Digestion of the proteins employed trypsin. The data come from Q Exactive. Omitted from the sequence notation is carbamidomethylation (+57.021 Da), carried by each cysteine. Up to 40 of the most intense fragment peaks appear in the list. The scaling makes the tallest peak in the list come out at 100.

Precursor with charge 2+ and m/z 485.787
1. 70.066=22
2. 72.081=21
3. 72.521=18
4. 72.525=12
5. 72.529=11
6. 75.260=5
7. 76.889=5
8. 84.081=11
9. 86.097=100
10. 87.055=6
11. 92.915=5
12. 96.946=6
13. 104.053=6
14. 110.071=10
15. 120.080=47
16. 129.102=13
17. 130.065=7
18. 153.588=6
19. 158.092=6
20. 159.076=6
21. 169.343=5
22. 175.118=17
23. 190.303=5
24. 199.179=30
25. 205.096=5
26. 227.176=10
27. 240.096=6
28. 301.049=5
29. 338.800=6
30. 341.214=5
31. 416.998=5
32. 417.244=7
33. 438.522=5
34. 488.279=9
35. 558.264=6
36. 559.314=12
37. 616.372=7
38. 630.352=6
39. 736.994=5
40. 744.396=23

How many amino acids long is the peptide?
Its length is 9 residues.

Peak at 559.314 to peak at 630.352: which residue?
The difference is 71.038, which corresponds to alanine (A), residue mass 71.037.

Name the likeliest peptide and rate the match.
1. LLNAAALER | almost certain, 99%

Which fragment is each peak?
mz,ion
86.097,Imm-L/I
87.055,Imm-N
158.092,y(1)-17
175.118,y(1)
199.179,a(2)
227.176,b(2)
341.214,b(3)
417.244,y(3)
488.279,y(4)
559.314,y(5)
630.352,y(6)
744.396,y(7)

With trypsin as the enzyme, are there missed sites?
None were missed.